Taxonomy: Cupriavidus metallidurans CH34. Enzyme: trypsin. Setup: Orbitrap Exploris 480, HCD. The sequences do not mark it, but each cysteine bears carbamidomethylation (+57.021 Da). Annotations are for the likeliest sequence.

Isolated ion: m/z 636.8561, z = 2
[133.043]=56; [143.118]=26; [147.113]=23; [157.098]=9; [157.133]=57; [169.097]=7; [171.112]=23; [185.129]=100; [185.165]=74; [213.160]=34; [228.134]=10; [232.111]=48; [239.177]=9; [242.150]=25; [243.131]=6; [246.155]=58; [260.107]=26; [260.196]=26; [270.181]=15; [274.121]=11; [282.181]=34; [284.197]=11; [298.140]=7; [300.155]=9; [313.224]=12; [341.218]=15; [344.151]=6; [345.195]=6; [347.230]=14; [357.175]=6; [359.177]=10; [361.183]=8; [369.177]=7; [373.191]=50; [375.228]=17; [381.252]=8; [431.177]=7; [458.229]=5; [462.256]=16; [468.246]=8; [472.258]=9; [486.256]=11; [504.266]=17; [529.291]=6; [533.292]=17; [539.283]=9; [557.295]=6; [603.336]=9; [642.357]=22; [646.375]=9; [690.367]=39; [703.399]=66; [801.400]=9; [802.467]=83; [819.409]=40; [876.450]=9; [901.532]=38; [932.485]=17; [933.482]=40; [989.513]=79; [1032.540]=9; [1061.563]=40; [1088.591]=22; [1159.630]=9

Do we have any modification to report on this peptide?
No reportable modification.

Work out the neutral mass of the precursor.
Taking the proton mass 1.00728 off the m/z and then multiplying by 2 gives 1271.698 Da.

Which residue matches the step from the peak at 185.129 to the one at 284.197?
The gap equals 99.068 and corresponds to valine (V), which has a residue mass of 99.068.

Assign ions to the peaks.
147.113 is y1+ +K, 260.196 is y2+ +L, 375.228 is y3+ +D, 504.266 is y4+ +E, 603.336 is y5+ +V, 690.367 is y6+ +S, 819.409 is y7+ +E, 932.485 is y8+ +L, 989.513 is y9+ +G, 1088.591 is y10+ +V, 1159.630 is y11+ +A, 185.129 is b2+ +LA, 284.197 is b3+ +V, 341.218 is b4+ +G, 486.256 is y4-H2O+, 801.400 is y7-H2O+, 157.133 is a2+, 313.224 is a4+, 228.134 is int. AVG, 270.181 is int. VGL, 300.155 is int. GLE, 431.177 is int. SVED

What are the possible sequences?
LAVGLESVEDLK (99%)

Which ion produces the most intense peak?
The m/z 185.129 peak is b2+, meaning the first 2 residues (LA), charge 1+.